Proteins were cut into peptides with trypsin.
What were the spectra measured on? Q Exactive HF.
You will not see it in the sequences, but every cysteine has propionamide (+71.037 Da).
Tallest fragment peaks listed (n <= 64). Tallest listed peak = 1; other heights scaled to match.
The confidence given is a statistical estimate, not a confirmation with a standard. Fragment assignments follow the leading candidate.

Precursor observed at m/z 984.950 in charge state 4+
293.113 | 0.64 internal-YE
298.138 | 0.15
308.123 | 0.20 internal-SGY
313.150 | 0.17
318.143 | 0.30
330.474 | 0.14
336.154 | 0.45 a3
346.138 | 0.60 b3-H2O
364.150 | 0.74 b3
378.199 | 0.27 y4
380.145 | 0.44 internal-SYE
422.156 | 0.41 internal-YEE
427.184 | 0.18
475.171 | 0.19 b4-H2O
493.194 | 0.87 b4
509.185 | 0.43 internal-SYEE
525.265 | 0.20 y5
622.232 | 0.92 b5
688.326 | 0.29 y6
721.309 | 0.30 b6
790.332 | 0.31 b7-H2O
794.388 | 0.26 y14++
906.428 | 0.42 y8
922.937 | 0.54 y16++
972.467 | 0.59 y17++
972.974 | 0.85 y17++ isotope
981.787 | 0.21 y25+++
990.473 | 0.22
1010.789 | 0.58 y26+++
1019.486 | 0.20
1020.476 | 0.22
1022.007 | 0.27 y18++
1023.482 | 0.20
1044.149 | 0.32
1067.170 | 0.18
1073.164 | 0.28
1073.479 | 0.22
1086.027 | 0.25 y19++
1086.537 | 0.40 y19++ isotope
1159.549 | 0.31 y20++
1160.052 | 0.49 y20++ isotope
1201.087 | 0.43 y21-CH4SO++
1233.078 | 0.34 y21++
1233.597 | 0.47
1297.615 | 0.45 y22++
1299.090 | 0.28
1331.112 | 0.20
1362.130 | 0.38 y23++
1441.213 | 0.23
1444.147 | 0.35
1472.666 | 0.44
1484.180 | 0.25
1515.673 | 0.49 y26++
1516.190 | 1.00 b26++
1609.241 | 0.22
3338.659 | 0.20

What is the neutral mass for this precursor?
The expression (m/z − 1.00728) × 4 evaluates to 3935.771 Da.

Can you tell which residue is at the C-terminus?
The residue is lysine (K).

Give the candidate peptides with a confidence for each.
[Acetyl]-ASYEEVSVSGYEEFM[Oxidation]QVVEQHSDKTIFAYFSGSK
Confidence: very high

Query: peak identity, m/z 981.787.
The signal at m/z 981.787 corresponds to y25+++, namely the last 25 residues (GYEEFMQVVEQHSDKTIFAYFSGSK), charge 3+.